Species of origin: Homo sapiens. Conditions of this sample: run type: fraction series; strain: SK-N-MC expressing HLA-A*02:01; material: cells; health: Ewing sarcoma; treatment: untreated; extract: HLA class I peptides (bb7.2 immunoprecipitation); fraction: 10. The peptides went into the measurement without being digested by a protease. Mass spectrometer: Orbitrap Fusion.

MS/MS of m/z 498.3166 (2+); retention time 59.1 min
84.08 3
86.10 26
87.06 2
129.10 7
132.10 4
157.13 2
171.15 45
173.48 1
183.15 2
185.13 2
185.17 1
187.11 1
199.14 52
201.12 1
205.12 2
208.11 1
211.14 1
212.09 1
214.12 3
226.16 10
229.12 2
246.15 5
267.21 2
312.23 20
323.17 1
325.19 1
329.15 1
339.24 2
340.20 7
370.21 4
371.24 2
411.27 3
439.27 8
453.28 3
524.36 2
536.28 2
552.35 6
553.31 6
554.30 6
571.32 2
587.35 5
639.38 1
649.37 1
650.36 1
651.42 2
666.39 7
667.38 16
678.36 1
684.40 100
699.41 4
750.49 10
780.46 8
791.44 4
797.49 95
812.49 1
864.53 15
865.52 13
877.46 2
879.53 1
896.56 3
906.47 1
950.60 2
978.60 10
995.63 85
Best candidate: VVLPKNVNL [secure, 99%]
Modifications: none; Explained intensity: 84%; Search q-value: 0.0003; Species: Homo sapiens
Labelled peaks: 132.10 y1 | 246.15 y2 | 587.35 y5 | 684.40 y6 | 797.49 y7 | 896.56 y8 | 199.14 b2 | 312.23 b3 | 651.42 b6 | 750.49 b7 | 864.53 b8 | 229.12 y2-NH3 | 667.38 y6-NH3 | 780.46 y7-NH3 | 879.53 y8-NH3 | 171.15 a2 | 995.63 parent | 183.15 LP-CO internal | 211.14 LP internal | 214.12 NV internal | 226.16 PK internal | 339.24 LPK internal | 340.20 PKN internal | 439.27 PKNV internal | 453.28 LPKN internal | 553.31 PKNVN internal | 84.08 K-NH3 immonium | 86.10 L/I immonium | 87.06 N immonium